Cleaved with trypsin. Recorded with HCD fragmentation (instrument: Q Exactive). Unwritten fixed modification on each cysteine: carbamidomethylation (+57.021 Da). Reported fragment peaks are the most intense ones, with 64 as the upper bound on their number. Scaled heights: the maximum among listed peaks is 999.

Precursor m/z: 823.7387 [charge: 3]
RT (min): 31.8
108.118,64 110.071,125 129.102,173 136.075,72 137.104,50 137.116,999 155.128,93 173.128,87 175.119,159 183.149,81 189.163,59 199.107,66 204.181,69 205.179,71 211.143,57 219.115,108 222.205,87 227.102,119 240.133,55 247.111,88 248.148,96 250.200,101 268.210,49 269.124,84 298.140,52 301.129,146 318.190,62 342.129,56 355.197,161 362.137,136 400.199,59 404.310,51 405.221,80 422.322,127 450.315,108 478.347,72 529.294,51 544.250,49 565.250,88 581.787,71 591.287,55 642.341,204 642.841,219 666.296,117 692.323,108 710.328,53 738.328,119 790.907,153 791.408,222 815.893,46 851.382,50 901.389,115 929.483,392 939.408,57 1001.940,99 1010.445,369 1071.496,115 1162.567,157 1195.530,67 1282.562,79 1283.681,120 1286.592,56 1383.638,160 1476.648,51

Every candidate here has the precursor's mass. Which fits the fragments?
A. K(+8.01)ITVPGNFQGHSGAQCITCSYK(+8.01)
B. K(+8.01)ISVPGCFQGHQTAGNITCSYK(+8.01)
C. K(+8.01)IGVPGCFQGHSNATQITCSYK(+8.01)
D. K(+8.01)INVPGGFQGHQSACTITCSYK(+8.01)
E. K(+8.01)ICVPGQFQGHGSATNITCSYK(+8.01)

A fits best. Matches (b and y ions) = 12 for A, 6 for B, 6 for C, 6 for D and 6 for E.

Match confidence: confident, 99%
Assigned peaks: 137.116 (y_1-H2O+); 1010.445 (y_18++); 355.197 (internal TVPG); 422.322 (a_4+); 110.071 (immonium H); 666.296 (y_5+); 450.315 (b_4+); 250.200 (b_2+); 1001.940 (y_18-NH3++); 155.128 (y_1+); 565.250 (y_4+); 222.205 (a_2+); 269.124 (internal PGN); 405.221 (y_3+); 1282.562 (y_11+); 136.075 (immonium Y); 1195.530 (y_10+); 318.190 (y_2+); 939.408 (y_7+); 1476.648 (y_13+); 544.250 (internal PGNFQ)